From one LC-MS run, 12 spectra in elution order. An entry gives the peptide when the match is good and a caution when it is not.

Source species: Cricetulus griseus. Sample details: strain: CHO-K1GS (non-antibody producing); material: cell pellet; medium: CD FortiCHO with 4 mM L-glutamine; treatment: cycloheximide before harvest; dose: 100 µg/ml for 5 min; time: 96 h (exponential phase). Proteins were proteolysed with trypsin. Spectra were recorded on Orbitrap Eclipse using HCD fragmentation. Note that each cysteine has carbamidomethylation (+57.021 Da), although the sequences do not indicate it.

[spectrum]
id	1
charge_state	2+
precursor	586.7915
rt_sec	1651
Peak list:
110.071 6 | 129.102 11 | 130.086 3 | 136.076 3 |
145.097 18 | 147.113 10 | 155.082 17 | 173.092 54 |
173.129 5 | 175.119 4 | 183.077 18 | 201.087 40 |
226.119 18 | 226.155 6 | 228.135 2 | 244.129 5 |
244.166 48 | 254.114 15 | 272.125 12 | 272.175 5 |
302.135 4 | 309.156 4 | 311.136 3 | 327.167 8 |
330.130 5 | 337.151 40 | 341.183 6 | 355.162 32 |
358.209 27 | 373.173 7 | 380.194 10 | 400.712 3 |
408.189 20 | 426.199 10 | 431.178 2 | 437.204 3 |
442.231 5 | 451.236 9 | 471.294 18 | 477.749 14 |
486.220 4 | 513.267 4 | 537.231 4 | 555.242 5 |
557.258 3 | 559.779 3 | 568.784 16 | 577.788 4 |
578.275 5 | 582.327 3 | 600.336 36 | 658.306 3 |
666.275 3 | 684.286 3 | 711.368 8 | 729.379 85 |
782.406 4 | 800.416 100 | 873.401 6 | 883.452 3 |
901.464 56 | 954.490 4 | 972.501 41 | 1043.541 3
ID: EAATAEELNPK, 90%
Molecular formula: C49H81N13O20 | Precursor error: -3.1 ppm | Explained intensity: 78% | Residues whose order the peaks leave open: none
Assignments: y_1 = 147.113, y_2 = 244.166, y_3 = 358.209, y_4 = 471.294, y_5 = 600.336, y_6 = 729.379, y_7 = 800.416, y_7++ = 400.712, y_8 = 901.464, y_8++ = 451.236, y_9 = 972.501, y_10 = 1043.541, b_2 = 201.087, b_3 = 272.125, b_4 = 373.173, y_1-H2O = 129.102, y_1-NH3 = 130.086, y_2-H2O = 226.155, y_3-NH3 = 341.183, y_5-H2O = 582.327, y_6-H2O = 711.368, y_7-H2O = 782.406, y_8-H2O = 883.452, y_8-H2O++ = 442.231, y_9-H2O = 954.490, y_9-H2O++ = 477.749, y_10-H2O++ = 513.267, b_2-H2O = 183.077, b_3-H2O = 254.114, b_4-H2O = 355.162, b_5-H2O = 426.199, b_6-H2O = 555.242, b_7-H2O = 684.286, a_2 = 173.092, a_3 = 244.129, precursor-H2O++ = 577.788, internal-LN = 228.135, internal-TAE = 302.135, internal-AEE = 330.130, internal-TAEE = 431.178, internal-EELN = 486.220

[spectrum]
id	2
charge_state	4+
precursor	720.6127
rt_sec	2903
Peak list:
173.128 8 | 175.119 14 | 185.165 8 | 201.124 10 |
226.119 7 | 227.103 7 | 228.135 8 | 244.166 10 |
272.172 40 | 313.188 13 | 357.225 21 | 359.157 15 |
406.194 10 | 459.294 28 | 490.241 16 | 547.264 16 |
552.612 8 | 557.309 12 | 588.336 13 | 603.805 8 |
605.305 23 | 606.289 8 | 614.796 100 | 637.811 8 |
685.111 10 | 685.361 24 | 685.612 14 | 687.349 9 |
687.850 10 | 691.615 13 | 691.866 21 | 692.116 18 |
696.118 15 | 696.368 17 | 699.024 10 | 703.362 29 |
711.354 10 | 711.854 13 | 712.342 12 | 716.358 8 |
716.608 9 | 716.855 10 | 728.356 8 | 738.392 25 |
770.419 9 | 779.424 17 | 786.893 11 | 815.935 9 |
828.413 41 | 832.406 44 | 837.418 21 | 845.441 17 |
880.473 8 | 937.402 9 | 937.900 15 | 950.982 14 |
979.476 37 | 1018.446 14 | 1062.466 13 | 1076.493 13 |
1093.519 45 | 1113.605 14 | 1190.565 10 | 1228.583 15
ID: VTRPNTS(ph)PEKPVSVTINFEDEPSKK, 80% or VTRPNT(ph)SPEKPVSVTINFEDEPSKK, 10%
Assignments under the best match: y_4 = 459.294, y_5 = 588.336, y_6 = 703.362, y_7 = 832.406, y_8 = 979.476, y_8++ = 490.241, y_9 = 1093.519, y_9++ = 547.264, y_10++ = 603.805, y_15++ = 845.441, b_2 = 201.124, b_3 = 357.225, b_9 = 1062.466, b_10 = 1190.565, b_14++ = 786.893, b_15++ = 837.418, b_17++ = 950.982, y_9-NH3 = 1076.493, b_7-H3PO4 = 738.392, b_13-H2O++ = 728.356, b_15-H2O++ = 828.413, a_2 = 173.128, precursor-H3PO4++++ = 696.118, precursor-NH3++++ = 716.358, internal-PE = 227.103, internal-IN = 228.135, internal-PSK = 313.188, precursor-H3PO4++++ isotope = 696.368, precursor-NH3++++ isotope = 716.608, precursor-NH3++++ 2nd isotope = 716.855

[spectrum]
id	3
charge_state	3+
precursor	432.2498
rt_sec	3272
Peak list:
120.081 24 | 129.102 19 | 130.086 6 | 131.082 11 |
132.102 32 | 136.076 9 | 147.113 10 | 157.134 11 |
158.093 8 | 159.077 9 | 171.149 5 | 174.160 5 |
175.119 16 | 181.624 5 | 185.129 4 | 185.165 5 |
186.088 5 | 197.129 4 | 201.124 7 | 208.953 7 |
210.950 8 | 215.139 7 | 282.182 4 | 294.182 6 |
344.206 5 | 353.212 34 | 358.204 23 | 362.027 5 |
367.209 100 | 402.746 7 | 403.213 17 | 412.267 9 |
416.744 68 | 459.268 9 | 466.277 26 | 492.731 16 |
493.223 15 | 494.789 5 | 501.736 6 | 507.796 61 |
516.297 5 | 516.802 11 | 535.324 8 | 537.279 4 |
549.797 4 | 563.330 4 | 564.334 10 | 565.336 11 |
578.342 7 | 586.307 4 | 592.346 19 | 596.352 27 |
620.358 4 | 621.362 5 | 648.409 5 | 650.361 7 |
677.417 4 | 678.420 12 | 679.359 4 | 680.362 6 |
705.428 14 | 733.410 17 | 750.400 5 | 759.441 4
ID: RAALPSHVVTML, 99%
Molecular formula: C57H99N17O15S | Precursor error: +3.7 ppm | Explained intensity: 49% | Residues whose order the peaks leave open: R1-L4, P5-S6
Assignments: y_1 = 132.102, b_4 = 412.267, b_6 = 596.352, b_7 = 733.410, b_7++ = 367.209, b_8++ = 416.744, b_9++ = 466.277, b_10++ = 516.802, b_6-H2O = 578.342, b_7-H2O++ = 358.204, b_10-H2O++ = 507.796, internal-AL-CO = 157.134, internal-AL = 185.129, internal-VT = 201.124, internal-ALP = 282.182

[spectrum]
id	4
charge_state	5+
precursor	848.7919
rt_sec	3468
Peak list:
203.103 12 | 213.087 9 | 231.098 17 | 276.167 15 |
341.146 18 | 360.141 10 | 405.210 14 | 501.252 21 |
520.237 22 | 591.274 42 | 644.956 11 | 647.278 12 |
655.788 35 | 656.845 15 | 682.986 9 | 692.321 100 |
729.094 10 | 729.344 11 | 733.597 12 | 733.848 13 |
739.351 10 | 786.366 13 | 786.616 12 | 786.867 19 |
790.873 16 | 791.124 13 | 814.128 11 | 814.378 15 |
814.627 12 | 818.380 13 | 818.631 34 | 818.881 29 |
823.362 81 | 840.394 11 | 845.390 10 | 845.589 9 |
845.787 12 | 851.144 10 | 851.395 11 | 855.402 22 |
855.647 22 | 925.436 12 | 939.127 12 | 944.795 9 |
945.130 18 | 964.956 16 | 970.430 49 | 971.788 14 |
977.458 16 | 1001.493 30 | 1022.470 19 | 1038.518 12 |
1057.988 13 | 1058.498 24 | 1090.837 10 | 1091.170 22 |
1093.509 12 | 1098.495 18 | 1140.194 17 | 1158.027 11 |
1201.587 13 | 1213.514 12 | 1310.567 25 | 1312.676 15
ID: KPS(ph)ELNGEASKSQEMVHLVNKEPSETPDQFMTADETR, 20% or KPSELNGEASKSQEMVHLVNKEPSET(ph)PDQFMTADETR, 15% or KPSELNGEASKSQEMVHLVNKEPS(ph)ETPDQFMTADETR, 15% or KPSELNGEAS(ph)KSQEMVHLVNKEPSETPDQFMTADETR, 15% or none of these, 35%
Assignments under the best match: y_2 = 276.167, y_3 = 405.210, y_4 = 520.237, y_5 = 591.274, y_6 = 692.321, y_7 = 823.362, y_8 = 970.430, y_9 = 1098.495, y_10 = 1213.514, y_11 = 1310.567, y_11++ = 655.788, b_17+++ = 644.956, b_26+++ = 977.458, b_29+++ = 1090.837, y_11-NH3++ = 647.278, precursor-NH3^5 = 845.390, internal-PDQ = 341.146, precursor-NH3^5 isotope = 845.589, precursor-NH3^5 2nd isotope = 845.787, b_29+++ isotope = 1091.170

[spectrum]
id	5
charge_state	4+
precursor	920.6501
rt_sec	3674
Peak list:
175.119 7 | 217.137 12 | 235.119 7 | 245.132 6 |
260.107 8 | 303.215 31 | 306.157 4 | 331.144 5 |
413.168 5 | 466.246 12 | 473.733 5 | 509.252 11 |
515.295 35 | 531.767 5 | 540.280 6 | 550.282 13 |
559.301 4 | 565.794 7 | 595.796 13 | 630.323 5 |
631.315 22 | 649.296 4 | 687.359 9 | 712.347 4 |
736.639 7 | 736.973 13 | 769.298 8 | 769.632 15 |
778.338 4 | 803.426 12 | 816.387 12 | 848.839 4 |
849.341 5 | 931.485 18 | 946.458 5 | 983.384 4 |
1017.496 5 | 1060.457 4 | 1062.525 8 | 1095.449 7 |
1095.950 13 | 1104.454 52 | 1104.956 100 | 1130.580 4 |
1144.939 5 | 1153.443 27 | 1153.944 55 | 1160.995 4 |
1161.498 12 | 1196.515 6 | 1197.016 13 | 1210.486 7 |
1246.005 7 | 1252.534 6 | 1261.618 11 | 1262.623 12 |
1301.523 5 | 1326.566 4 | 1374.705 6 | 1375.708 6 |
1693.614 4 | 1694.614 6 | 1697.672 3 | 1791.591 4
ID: MLPHAPGVQMQAIPEDAVHEES(ph)GDEDGEDPDKR, 90%
Molecular formula: C149H232N43O60PS2 | Precursor error: +3.0 ppm | Explained intensity: 79% | Residues whose order the peaks leave open: M1-L2, P3-A5, P6-V8, P14-D24, E25-D26, G27-E28, P30-D31
Assignments: y_1 = 175.119, y_2 = 303.215, y_4 = 515.295, y_5 = 630.323, y_7 = 816.387, y_9 = 1060.457, y_20++ = 1153.443, y_20+++ = 769.298, b_2 = 245.132, b_5 = 550.282, b_8 = 803.426, b_9 = 931.485, b_9++ = 466.246, b_10 = 1062.525, b_10++ = 531.767, b_11++ = 595.796, b_12 = 1261.618, b_12++ = 631.315, b_13 = 1374.705, y_12-H3PO4 = 1301.523, y_15-H3PO4++ = 848.839, y_20-H3PO4++ = 1104.454, y_20-NH3++ = 1144.939, y_21-H3PO4++ = 1160.995, y_22-H3PO4++ = 1196.515, a_2 = 217.137, internal-PH = 235.119, internal-QM = 260.107, internal-PHA = 306.157, internal-MQA = 331.144, internal-PEDA = 413.168, internal-PHAPGV = 559.301, internal-PEDAVH = 649.296, y_20+++ isotope = 769.632, y_15-H3PO4++ isotope = 849.341, y_20-H3PO4++ isotope = 1104.956, y_20++ isotope = 1153.944, y_22-H3PO4++ isotope = 1197.016, b_12 isotope = 1262.623, b_13 isotope = 1375.708

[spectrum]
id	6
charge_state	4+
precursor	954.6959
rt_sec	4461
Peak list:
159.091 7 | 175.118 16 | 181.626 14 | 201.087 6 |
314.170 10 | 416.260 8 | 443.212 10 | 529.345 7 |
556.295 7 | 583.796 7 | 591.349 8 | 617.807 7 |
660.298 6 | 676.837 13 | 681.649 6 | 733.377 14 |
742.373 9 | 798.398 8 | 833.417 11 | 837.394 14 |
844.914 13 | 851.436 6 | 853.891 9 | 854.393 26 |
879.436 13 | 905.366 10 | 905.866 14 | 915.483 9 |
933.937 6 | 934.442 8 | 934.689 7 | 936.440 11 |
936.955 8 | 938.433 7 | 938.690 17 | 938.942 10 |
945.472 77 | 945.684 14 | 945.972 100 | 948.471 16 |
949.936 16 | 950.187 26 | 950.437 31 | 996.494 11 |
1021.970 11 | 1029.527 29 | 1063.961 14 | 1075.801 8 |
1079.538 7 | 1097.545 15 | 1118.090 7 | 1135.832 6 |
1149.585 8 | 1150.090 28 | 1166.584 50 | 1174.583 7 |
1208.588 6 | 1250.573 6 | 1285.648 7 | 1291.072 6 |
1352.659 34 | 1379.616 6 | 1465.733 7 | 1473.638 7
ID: EVM(ox)TVDHTSTNLEWLHGCPPPYHTFEEPTFVK selected as M+1, 60% or none of these, 40%
Assignments: y_5 = 591.349, y_8 = 996.494, y_9 = 1097.545, y_10++ = 617.807, y_14++ = 844.914, y_17++ = 1021.970, y_17+++ = 681.649, b_13 = 1473.638, b_18++ = 1063.961, b_22++ = 1291.072, y_9-H2O = 1079.538, precursor-CH4SO++++ = 938.433, precursor-H2O++++ = 949.936, precursor-NH3++++ = 950.187, imm W = 159.091, precursor-CH4SO++++ isotope = 938.690, precursor-CH4SO++++ 2nd isotope = 938.942, precursor-NH3++++ isotope = 950.437

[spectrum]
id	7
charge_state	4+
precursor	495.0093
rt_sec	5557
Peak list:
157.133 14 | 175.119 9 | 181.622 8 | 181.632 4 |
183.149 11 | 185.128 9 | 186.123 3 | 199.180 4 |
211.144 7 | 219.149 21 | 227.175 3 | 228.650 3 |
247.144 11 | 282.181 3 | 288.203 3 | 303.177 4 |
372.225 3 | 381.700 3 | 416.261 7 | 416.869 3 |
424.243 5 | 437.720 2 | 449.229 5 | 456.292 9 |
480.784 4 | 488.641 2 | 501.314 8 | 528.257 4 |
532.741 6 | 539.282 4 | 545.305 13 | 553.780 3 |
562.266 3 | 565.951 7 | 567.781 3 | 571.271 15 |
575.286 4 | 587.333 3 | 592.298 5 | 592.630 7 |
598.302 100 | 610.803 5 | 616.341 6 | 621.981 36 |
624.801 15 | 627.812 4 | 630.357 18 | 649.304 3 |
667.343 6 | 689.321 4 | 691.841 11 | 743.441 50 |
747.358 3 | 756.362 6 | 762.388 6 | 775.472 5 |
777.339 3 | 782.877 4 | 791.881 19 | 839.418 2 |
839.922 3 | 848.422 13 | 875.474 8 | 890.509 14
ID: no reliable match

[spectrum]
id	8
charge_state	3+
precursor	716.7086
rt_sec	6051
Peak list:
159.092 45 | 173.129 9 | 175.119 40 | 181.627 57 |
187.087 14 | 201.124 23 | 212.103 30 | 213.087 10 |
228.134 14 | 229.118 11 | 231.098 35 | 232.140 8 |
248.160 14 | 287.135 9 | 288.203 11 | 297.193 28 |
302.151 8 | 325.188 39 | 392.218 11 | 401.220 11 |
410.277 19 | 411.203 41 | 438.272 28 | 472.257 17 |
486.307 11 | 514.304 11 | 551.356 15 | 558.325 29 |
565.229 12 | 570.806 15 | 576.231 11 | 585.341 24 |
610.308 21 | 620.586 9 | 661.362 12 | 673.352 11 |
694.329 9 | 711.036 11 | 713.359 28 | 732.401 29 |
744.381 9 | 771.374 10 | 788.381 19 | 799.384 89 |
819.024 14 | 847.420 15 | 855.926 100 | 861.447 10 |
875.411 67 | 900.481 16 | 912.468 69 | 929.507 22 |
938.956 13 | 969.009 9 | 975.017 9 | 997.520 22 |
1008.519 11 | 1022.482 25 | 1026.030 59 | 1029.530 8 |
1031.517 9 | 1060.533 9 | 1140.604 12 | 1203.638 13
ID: PGGLLLGDLAPNFEANTTIGR, carrying a sodium ion in place of a proton (+21.982 Da) at an undetermined site, 90%
Assignments: y_1 = 175.119, y_2 = 232.140, y_6 = 661.362, y_7 = 732.401, y_8 = 861.447, y_9 = 1008.519, y_11++ = 610.308, y_15++ = 799.384, y_16++ = 855.926, y_17++ = 912.468, y_18++ = 969.009, y_19++ = 997.520, y_20++ = 1026.030, b_3 = 212.103, b_4 = 325.188, b_5 = 438.272, b_6 = 551.356, b_10 = 929.507, b_12 = 1140.604, y_16-NH3++ = 847.420, a_4 = 297.193, a_5 = 410.277, precursor-NH3+++ = 711.036, internal-GGL = 228.134, internal-ANT = 287.135

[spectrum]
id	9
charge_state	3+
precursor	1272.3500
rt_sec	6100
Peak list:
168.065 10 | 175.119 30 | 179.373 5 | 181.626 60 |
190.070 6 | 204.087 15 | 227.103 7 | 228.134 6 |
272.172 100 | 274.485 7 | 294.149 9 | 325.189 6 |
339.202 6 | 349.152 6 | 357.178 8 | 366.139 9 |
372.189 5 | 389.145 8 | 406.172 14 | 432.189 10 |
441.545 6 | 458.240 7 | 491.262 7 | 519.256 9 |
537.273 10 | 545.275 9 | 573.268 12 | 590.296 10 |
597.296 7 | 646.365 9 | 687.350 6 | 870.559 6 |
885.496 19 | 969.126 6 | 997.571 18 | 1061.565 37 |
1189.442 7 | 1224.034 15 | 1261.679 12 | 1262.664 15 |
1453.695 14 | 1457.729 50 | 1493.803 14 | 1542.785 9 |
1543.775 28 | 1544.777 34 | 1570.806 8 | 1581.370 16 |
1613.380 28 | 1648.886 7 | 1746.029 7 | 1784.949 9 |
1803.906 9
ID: NSFGLAPAAPLQVHAPLSPN(deam)QTVELSLPLNTVGSVM(ox)K, 55% or NSFGLAPAAPLQVHAPLSPNQ(deam)TVELSLPLNTVGSVM(ox)K, 15% or NSFGLAPAAPLQ(deam)VHAPLSPNQTVELSLPLNTVGSVM(ox)K, 15% or NSFGLAPAAPLQVHAPLSPNQTVELSLPLNTVGSVM(ox)K selected as M+1, 5%
Assignments under the best match: y_2 = 294.149, y_5 = 537.273, y_10 = 1061.565, y_12 = 1261.679, y_28++ = 1493.803, y_31++ = 1613.380, y_32++ = 1648.886, b_3 = 349.152, b_4 = 406.172, b_5 = 519.256, b_6 = 590.296, b_7 = 687.350, y_10-CH4SO = 997.571, y_31-CH4SO++ = 1581.370, b_4-NH3 = 389.145, b_6-NH3 = 573.268, a_5 = 491.262, internal-PLN = 325.189, internal-PLQ = 339.202, internal-NTVG = 372.189, internal-PLQVHA = 646.365

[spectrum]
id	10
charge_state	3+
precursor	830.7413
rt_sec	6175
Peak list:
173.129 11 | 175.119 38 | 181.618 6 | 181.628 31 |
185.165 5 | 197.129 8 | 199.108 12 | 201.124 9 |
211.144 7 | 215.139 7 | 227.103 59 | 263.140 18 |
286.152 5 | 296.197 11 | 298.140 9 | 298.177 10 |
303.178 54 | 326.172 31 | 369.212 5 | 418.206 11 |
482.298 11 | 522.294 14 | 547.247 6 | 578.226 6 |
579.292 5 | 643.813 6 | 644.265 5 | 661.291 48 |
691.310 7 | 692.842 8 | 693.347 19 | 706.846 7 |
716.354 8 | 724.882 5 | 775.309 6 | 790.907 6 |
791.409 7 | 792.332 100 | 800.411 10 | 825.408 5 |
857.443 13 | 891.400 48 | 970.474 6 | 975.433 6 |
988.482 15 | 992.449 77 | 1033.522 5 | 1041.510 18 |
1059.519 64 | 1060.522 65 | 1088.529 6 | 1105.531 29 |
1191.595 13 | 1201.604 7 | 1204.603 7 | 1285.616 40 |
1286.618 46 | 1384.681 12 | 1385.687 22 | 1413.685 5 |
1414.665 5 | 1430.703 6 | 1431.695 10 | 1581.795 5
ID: LPIGTPDYMAPEVLTVMNEDQR selected as M+1, 99%
Molecular formula: C108H173N27O36S2 | Explained intensity: 80% | Residues whose order the peaks leave open: L1-P2, I3-T5, P6-Y8, P11-E12
Assignments: y_1 = 175.119, y_2 = 303.178, y_3 = 418.206, y_4 = 547.247, y_5 = 661.291, y_6 = 792.332, y_7 = 891.400, y_8 = 992.449, y_9 = 1105.531, y_10 = 1204.603, y_12 = 1430.703, b_2 = 211.144, b_5 = 482.298, b_8 = 857.443, b_9 = 988.482, b_10 = 1059.519, b_12 = 1285.616, b_13 = 1384.681, y_2-NH3 = 286.152, y_5-NH3 = 644.265, y_6-NH3 = 775.309, y_12-H2O++ = 706.846, b_9-H2O = 970.474, b_10-H2O = 1041.510, internal-TV-CO = 173.129, internal-LT-H2O = 197.129, internal-TP = 199.108, internal-TV = 201.124, internal-LT = 215.139, internal-PE = 227.103, internal-APE = 298.140, internal-PEV = 326.172, internal-PIGT = 369.212, internal-PDYMA = 578.226, b_10 isotope = 1060.522, b_12 isotope = 1286.618, b_13 isotope = 1385.687, y_12 isotope = 1431.695

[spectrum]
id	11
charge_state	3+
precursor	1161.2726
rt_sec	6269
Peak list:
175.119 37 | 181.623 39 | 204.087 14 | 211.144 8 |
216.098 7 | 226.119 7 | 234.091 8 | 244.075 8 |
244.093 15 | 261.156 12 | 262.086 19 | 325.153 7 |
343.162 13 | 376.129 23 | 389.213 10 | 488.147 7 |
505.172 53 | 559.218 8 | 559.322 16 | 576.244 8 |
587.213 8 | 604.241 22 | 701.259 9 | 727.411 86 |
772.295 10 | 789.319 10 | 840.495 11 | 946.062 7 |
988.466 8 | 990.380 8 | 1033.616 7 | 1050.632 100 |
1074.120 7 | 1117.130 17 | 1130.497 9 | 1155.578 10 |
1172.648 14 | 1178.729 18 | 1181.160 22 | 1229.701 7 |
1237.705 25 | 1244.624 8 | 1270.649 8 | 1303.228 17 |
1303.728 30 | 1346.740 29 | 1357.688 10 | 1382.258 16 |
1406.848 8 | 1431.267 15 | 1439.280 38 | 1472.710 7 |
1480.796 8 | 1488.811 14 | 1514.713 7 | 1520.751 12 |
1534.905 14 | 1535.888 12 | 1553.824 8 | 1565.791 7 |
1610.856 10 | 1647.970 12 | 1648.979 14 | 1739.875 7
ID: CTNEVNASMLQSQQEIIENLKPLLPAGIQNK selected as M+1, 99%
Molecular formula: C148H250N42O50S2 | Explained intensity: 73% | Residues whose order the peaks leave open: C1-T2, S12-I16, E18-L20, P22-L23, P25-A26, G27-I28, N30-K31
Assignments: y_2 = 261.156, y_3 = 389.213, y_5 = 559.322, y_7 = 727.411, y_8 = 840.495, y_10 = 1050.632, y_11 = 1178.729, y_14 = 1534.905, y_15 = 1647.970, y_20++ = 1117.130, y_21++ = 1181.160, y_22++ = 1237.705, y_23++ = 1303.228, y_24++ = 1346.740, y_25++ = 1382.258, y_26++ = 1439.280, y_27++ = 1488.811, b_2 = 262.086, b_3 = 376.129, b_4 = 505.172, b_5 = 604.241, b_7 = 789.319, y_21-NH3++ = 1172.648, b_2-H2O = 244.075, b_4-NH3 = 488.147, b_5-NH3 = 587.213, b_6-NH3 = 701.259, b_7-NH3 = 772.295, a_2 = 234.091, a_5 = 576.244, internal-PL = 211.144, internal-TN = 216.098, internal-PAG = 226.119, internal-NE = 244.093, internal-NEV-H2O = 325.153, internal-NEV = 343.162, y_23++ isotope = 1303.728, y_15 isotope = 1648.979

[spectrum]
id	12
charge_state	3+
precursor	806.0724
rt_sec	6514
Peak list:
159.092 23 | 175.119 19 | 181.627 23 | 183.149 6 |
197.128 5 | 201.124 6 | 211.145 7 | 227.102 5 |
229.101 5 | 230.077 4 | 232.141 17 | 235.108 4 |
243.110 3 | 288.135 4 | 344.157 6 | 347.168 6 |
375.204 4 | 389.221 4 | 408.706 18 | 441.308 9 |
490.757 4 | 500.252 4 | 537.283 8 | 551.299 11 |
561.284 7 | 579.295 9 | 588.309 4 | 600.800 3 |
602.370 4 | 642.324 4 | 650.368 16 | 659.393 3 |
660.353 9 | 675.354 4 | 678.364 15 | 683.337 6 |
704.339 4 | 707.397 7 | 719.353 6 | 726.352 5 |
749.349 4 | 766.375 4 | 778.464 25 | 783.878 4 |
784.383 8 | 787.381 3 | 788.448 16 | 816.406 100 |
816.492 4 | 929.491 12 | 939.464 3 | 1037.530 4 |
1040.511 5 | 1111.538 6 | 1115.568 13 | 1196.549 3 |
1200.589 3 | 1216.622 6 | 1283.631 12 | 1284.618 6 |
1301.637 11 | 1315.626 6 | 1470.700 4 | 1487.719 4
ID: QNTPLETPVGYTWIPMLQN(deam)GR, 99%
Molecular formula: C108H166N28O33S | Precursor error: +2.5 ppm | Explained intensity: 57% | Residues whose order the peaks leave open: Q1-N2, P4-E6, P8-G10, L17-Q18
Assignments: y_1 = 175.119, y_2 = 232.141, y_3 = 347.168, y_5 = 588.309, y_6 = 719.353, y_7 = 816.406, y_7++ = 408.706, y_8 = 929.491, y_9 = 1115.568, y_10 = 1216.622, b_2 = 243.110, b_3 = 344.157, b_6 = 683.337, b_7 = 784.383, b_10 = 1037.530, b_11 = 1200.589, b_12 = 1301.637, b_13 = 1487.719, b_7-H2O = 766.375, b_12-H2O = 1283.631, b_12-NH3 = 1284.618, b_13-NH3 = 1470.700, internal-PL-CO = 183.149, internal-PV = 197.128, internal-PL = 211.145, internal-PM = 229.101, internal-TW = 288.135, internal-PVGYTW = 704.339, imm W = 159.092